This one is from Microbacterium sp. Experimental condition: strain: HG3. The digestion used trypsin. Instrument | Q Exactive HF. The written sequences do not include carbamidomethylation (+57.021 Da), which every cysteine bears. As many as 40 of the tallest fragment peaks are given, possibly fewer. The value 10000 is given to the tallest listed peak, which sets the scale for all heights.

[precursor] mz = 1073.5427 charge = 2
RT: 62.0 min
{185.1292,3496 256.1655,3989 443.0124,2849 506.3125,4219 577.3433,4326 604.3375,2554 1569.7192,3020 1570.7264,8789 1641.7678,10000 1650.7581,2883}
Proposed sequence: IAALHAGESYVDDISSEQLK
Conf.: fairly high
Elemental formula: C93H148N24O34; Bonds covered: 5 of 19; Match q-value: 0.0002; Measured neutral mass: 2145.071 Da
Peaks accounted for: y5 at 604.3375; y14 at 1569.7192; b2 at 185.1292; b3 at 256.1655; b5 at 506.3125; b6 at 577.3433